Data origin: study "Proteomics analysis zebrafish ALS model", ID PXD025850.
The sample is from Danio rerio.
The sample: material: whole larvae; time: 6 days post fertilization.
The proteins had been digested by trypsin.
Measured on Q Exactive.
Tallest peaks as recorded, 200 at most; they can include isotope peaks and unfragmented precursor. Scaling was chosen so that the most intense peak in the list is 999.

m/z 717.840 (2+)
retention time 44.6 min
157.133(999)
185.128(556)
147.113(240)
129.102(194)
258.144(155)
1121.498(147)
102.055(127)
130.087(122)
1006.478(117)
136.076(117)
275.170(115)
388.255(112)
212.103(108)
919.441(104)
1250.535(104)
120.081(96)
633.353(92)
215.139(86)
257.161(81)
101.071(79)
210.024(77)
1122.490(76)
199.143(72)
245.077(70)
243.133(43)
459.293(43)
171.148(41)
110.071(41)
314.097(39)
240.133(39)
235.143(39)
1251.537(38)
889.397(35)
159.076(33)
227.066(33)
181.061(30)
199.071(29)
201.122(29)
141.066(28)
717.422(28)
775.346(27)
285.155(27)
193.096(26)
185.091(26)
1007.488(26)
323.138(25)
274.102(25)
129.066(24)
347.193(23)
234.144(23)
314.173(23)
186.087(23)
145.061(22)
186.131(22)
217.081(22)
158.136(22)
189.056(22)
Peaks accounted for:
y1+ +K	147.113
y2+ +Q	275.170
y3+ +L	388.255
y4+ +A	459.293
y6+ +SS	633.353
y9+ +GDN	919.441
y10+ +S	1006.478
y11+ +D	1121.498
y12+ +E	1250.535
b2+ +AL	185.128
b3+ +E	314.173
y1-H2O+	129.102
y1-NH3+	130.087
y2-H2O+	257.161
y2-NH3+	258.144
a2+	157.133
int. SA-H2O	141.066
int. SG	145.061
int. SA	159.076
int. LE-CO	215.139
int. ED-CO	217.081
int. ED-H2O	227.066
int. LE	243.133
int. ED	245.077
immonium Q	101.071
immonium E	102.055
a2+ isotope	158.136
b2+ isotope	186.131
y10+ isotope	1007.488
y12+ isotope	1251.537
What it could be:
1) ALEDSGDNSSALQK: 99%
Chemical formula: C57H95N17O26
Monoisotopic mass: 1433.6634 Da
Intensity explained: 77%
Bonds covered: 9 of 13
Order taken from the database: A1-L2, G6-N8